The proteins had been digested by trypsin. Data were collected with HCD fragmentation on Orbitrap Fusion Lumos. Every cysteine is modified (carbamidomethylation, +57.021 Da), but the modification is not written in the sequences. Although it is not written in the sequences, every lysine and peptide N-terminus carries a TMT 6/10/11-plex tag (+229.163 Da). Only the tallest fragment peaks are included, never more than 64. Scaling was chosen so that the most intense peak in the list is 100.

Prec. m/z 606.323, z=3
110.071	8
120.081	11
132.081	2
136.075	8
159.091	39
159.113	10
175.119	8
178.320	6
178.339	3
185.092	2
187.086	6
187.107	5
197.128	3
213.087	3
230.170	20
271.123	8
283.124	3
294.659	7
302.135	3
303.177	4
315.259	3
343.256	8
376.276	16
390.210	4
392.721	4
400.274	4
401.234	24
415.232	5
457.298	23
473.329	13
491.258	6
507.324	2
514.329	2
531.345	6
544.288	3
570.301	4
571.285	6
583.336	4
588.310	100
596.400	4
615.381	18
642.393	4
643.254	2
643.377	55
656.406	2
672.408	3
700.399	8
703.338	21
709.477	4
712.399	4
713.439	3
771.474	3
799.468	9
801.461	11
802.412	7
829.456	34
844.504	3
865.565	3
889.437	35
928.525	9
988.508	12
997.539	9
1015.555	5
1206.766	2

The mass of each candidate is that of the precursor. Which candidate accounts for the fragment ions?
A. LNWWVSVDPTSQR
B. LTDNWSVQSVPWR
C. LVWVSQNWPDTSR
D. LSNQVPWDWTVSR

Option A, LNWWVSVDPTSQR.

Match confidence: near certain
Identified fragments: 159.091 -> imm(W); 159.113 -> internal-VS-CO; 175.119 -> y1; 185.092 -> internal-DP-CO; 187.107 -> internal-VS; 213.087 -> internal-DP; 230.170 -> whole tag; 294.659 -> y5++; 302.135 -> internal-SVD; 303.177 -> y2; 315.259 -> a1; 343.256 -> b1; 390.210 -> y3; 457.298 -> b2; 491.258 -> y4; 570.301 -> y5-H2O; 571.285 -> y5-NH3; 588.310 -> y5; 615.381 -> a3; 643.377 -> b3; 703.338 -> y6; 801.461 -> a4; 802.412 -> y7; 829.456 -> b4; 889.437 -> y8; 928.525 -> b5; 988.508 -> y9; 997.539 -> b6-H2O; 1015.555 -> b6
Probable co-eluting peptide: GIPVLVGLLDHPK (3+), giving 376.276 -> y1; 400.274 -> b2; 473.329 -> y2; 596.400 -> b4; 709.477 -> b5; 865.565 -> b7; 1206.766 -> b10